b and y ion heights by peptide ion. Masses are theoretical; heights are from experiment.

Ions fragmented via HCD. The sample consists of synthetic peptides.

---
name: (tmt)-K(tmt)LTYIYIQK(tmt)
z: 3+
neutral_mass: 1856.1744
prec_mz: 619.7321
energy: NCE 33
mz_values: [620.889,539.357,482.815,504.334,617.418,780.482,677.431,401.284,376.276,741.460,893.566,350.760,1077.707,964.623,1056.629,1240.771,294.218,309.213,252.671,390.744,1157.677,700.512,801.560,1353.855,447.287,1270.761]
intensity_values: [100,98,67,63,47,44,37,34,27,13,11,10,7,6,6,5,4,4,3,3,3,2,2,2,1,1]
label: ["b6++","b5++","b4++","y2","y3","y4","b7++","b3++","y1","b8++","y5","b2++","b5","b4","y6","b6","b1++","y3++","y2++","y4++","y7","b2","b3","b7","y5++","y8"]

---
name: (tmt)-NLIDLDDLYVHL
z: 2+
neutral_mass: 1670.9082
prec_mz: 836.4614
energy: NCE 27
mz_values: [269.161,770.914,1403.762,1028.546,1304.694,1141.630,368.229,685.408,913.519,644.377,531.293,570.381,759.404,987.515,457.297,344.213,798.492,1102.542,1215.626]
intensity_values: [100,73,52,27,26,22,21,16,12,11,7,7,7,6,4,3,3,2,2]
label: ["y2","b11++","b10","b7","b9","b8","y3","b4","b6","y5","y4","b3","y6","y8","b2","b1","b5","y9","y10"]

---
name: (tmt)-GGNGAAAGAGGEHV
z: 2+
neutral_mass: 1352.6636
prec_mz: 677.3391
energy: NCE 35
mz_values: [255.145,1099.533,618.800,657.352,728.389,586.315,856.447,785.410,970.490,913.469,626.289,498.231,441.209,569.268,697.326,384.188,515.278,458.256,287.192,768.363,896.422,344.213]
intensity_values: [100,84,53,41,35,31,27,25,25,19,18,16,8,8,8,7,7,6,5,5,4,3]
label: ["y2","b12","b13++","b6","b7","b5","b9","b8","b11","b10","y7","y5","y4","y6","y8","y3","b4","b3","b1","y9","y11","b2"]

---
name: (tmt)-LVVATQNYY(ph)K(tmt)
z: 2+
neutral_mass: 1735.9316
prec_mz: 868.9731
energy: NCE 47
mz_values: [343.254,442.323,541.391,376.276,612.428,619.305,713.476,782.369,841.534,896.412,955.577]
intensity_values: [100,73,30,17,15,8,4,3,2,2,2]
label: ["b1","b2","b3","y1","b4","y2","b5","y3","b6","y4","b7"]

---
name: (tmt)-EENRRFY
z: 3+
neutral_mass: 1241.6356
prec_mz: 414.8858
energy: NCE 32
mz_values: [488.255,378.201,359.213,182.081,442.722,485.251,379.703,457.754,602.298,329.150,531.288,758.399,321.180]
intensity_values: [100,87,64,28,17,14,12,11,9,6,6,4,3]
label: ["b2","y5++","b1","y1","y6++","y3","b4++","b5++","b3","y2","b6++","b4","y4++"]

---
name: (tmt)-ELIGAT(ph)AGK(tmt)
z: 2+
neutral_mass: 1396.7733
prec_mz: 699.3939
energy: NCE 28
mz_values: [504.334,376.276,585.381,642.402,359.213,713.440,433.297,813.407,926.491]
intensity_values: [100,74,73,63,62,54,31,22,8]
label: ["y3","y1","b3","b4","b1","b5","y2","y6","y7"]

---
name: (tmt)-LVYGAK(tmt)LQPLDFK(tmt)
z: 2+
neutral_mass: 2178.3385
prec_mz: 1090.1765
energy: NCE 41
mz_values: [523.344,343.254,442.323,848.508,376.276,1090.703,662.407,605.386,733.445,638.371,666.426,1331.845,545.855,1203.786,1089.651,602.397,751.455,829.008,976.567]
intensity_values: [100,86,55,48,43,39,25,23,22,15,13,13,11,11,9,7,5,5,5]
label: ["y2","b1","b2","y5","y1","b6","b4","b3","b5","y3","b8++","b8","b6++","b7","y7","b7++","y4","b11++","y6"]

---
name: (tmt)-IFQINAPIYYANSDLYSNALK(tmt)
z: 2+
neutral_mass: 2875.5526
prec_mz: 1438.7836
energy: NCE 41
mz_values: [618.381,343.254,490.323,376.276,845.508,731.465,916.545,489.360,560.397,761.472,674.440,924.535,1037.619,1126.682,1013.598,1152.646,1239.678]
intensity_values: [100,82,62,51,51,29,26,22,17,17,10,8,6,5,2,2,2]
label: ["b3","b1","b2","y1","b5","b4","b6","y2","y3","y5","y4","y6","y7","b8","b7","y8","y9"]

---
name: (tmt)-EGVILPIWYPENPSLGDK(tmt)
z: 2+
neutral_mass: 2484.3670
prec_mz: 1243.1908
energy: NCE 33
mz_values: [741.471,628.387,515.303,376.276,1185.631,845.493,951.608,548.324,1137.687,1300.750,1348.695,359.213,416.234,1744.911,959.536,661.408,838.524,1534.774,491.303,593.319,748.440,872.959,674.851,1088.578]
intensity_values: [100,75,43,37,35,29,17,16,10,10,9,8,8,8,7,6,5,5,4,2,2,2,1,1]
label: ["b5","b4","b3","y1","y9","y6","b7","y3","b8","b9","y10","b1","b2","y13","y7","y4","b6","y11","y2","y9++","y5","y13++","y10++","y8"]

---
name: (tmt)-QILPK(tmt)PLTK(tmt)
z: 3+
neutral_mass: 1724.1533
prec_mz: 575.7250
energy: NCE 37
mz_values: [571.389,687.460,519.857,584.397,358.229,471.313,627.931,684.473,376.276,477.323,1141.771,624.926,590.407,568.384,675.450,522.863,344.234,1038.708]
intensity_values: [100,72,58,57,46,43,34,28,19,16,11,10,6,5,5,4,2,2]
label: ["y6++","y4","b5++","b3","b1","b2","y7++","y8++","y1","y2","y6","b7++","y3","b6++","b8++","y5++","y4++","b5"]

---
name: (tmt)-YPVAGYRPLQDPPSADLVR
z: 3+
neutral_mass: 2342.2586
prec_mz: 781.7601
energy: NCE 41
mz_values: [854.473,175.119,387.271,745.404,393.234,1097.559,717.413,660.392,589.355,757.420,490.286,518.792,979.004,274.187,502.298,573.336,687.890,880.477,976.023,1307.695,427.740,379.214,623.861,793.930,842.456,927.497]
intensity_values: [100,44,39,36,34,33,11,10,8,7,4,4,4,3,3,3,3,3,3,3,2,1,1,1,1,1]
label: ["y8","y1","y3","b11++","b1","y10","b5","b4","b3","y7","b2","b7++","b16++","y2","y4","y5","b10++","b6","y18++","y12","y8++","y7++","b9++","b12++","b13++","y17++"]